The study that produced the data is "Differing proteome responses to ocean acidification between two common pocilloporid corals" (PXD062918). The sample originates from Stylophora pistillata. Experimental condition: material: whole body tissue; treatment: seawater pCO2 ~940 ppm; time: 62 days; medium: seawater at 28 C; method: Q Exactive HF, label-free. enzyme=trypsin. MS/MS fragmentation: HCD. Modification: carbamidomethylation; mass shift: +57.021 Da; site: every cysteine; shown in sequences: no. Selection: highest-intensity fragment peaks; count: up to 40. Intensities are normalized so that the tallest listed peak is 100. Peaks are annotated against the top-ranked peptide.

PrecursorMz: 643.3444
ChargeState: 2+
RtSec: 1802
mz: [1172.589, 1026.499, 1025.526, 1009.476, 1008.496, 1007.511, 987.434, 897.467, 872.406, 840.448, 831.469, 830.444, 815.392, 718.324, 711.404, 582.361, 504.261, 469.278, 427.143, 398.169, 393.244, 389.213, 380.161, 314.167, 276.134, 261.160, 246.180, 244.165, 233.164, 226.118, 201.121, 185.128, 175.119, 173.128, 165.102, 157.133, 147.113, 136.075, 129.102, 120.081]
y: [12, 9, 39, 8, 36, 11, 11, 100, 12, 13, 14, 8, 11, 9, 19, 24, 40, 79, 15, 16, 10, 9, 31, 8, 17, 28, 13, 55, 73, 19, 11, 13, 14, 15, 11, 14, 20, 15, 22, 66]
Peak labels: [(120.081, "imm(F)"), (129.102, "y1-H2O"), (147.113, "y1"), (226.118, "internal-PQ"), (233.164, "a2"), (244.165, "y2"), (261.160, "b2"), (276.134, "internal-FQ"), (469.278, "y4"), (504.261, "y9-H2O(2+)"), (582.361, "y5"), (711.404, "y6"), (840.448, "y7"), (897.467, "y8"), (1007.511, "y9-H2O"), (1008.496, "y9-NH3"), (1025.526, "y9"), (1172.589, "y10")]
Match: IFQGEELPQPK (confident)
Mods: none; Theoretical neutral mass: 1284.6714 Da; Share of listed intensity explained: 71%; Protein: Atlastin-1 (ATL1, A0A2B4R858); Species: Stylophora pistillata; Precursor neutral mass: 1284.674 Da; Order not fixed by the main ion series: P8-Q9